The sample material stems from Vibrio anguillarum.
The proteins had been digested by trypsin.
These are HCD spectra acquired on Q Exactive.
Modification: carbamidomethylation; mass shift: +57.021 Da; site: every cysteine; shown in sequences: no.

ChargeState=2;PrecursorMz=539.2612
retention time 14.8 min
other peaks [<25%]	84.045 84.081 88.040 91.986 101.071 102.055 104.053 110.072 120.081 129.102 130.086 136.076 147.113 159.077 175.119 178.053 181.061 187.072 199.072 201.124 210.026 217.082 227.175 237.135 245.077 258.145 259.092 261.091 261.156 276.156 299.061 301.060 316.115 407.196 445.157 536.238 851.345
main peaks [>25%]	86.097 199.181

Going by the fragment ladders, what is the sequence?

The precursor, m/z 539.2612 with charge state 2+, has neutral mass 1076.508 Da.

y ions, from the C-terminus, starting at water plus a proton (19.018):
y1 147.113: +128.095 = K
y2 276.156: +129.043 = E
y3 407.196: +131.040 = M
y4 536.238: +129.042 = E
y 851.345: +315.107 = a gap that may be E + W (this step gives no order)
From the final y ion to the full peptide (MH+): 226.17 = a gap consistent with L/I + L/I

Reading, N- to C-terminus: <226.17><315.107>EMEK (unresolved stretches are given as masses).

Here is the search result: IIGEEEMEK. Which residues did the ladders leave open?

Gap 226.17 -> II (226.168)
Gap 315.107 -> GEE (315.107)
Calculated mass 1076.506 Da; observed 1076.508 Da.

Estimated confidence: 0.99
Annotation:
- 84.05: imm(E-H2O)
- 84.08: imm(K-NH3)
- 86.10: imm(L/I)
- 102.06: imm(E)
- 104.05: imm(M)
- 129.10: y1-H2O
- 130.09: y1-NH3
- 147.11: y1
- 159.08: int. GE-CO
- 187.07: int. GE
- 199.18: a2
- 227.18: b2
- 258.15: y2-H2O
- 259.09: int. EE
- 261.09: int. EM
- 276.16: y2
- 316.12: int. GEE
- 407.20: y3
- 445.16: int. GEEE
- 536.24: y4
- 851.35: y7